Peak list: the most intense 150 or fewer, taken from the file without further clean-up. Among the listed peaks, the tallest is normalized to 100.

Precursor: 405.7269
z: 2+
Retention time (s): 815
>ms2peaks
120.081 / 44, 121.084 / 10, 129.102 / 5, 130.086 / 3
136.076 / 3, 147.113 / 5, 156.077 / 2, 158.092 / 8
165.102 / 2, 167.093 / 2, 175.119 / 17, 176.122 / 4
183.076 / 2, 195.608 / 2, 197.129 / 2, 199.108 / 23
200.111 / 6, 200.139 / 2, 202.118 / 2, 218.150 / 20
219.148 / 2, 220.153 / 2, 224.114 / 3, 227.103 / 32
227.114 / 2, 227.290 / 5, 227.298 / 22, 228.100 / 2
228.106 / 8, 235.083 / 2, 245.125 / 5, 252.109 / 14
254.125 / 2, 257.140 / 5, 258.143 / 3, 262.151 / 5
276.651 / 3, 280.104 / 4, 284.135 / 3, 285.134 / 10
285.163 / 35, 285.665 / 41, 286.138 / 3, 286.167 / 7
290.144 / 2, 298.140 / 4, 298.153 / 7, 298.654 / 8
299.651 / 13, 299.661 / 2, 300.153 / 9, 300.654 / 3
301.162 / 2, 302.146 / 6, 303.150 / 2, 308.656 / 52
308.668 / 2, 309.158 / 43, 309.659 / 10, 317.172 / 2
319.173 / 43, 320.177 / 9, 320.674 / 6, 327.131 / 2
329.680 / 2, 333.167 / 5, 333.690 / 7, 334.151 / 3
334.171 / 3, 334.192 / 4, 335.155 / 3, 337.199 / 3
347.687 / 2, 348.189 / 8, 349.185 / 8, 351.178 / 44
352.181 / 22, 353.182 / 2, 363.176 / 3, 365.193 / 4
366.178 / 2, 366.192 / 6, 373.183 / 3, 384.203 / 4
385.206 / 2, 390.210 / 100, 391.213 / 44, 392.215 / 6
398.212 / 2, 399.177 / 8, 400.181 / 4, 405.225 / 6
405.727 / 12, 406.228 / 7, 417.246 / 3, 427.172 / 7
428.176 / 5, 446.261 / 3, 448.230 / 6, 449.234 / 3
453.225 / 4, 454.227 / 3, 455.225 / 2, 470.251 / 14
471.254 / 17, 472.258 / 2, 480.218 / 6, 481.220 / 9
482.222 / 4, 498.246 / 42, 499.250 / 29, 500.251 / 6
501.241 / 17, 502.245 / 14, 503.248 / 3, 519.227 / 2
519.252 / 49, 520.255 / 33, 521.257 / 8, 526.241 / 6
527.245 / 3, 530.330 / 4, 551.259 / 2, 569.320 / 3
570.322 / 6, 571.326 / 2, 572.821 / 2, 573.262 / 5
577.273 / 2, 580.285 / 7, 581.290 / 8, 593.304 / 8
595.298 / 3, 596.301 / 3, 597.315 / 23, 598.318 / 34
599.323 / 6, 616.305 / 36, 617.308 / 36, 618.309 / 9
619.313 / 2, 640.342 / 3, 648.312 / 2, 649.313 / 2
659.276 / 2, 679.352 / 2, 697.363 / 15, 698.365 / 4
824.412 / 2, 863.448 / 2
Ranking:
  HQVDLAK (90%)
Elemental formula: C35H59N11O11 | Precursor error: -0.4 ppm | Bonds covered: 5 of 6 | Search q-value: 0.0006 | Order taken from the database: Q2-V3
Explained peaks: y1 at 147.11, y2 at 218.15, y4 at 446.26, y6++ at 337.20, b3 at 365.19, b4 at 480.22, b5 at 593.30, y1-H2O at 129.10, y1-NH3 at 130.09, y2-H2O at 200.14, prec++ at 405.73, prec++ M+1 at 406.23
Probable second peptide in the scan: VNHFVPEAGSR, charge 3, m/z 404.88; its peaks: y1 at 175.12, y2 at 262.15, y3 at 319.17, b3 at 351.18, y4 at 390.21, b4 at 498.25, y5 at 519.25, b5 at 597.32, y6 at 616.31

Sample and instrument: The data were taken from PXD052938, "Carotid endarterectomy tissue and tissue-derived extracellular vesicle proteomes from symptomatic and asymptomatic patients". Sampled organism(s): Homo sapiens. For digestion, trypsin was used. Spectra were recorded on Orbitrap Exploris 480 using HCD fragmentation.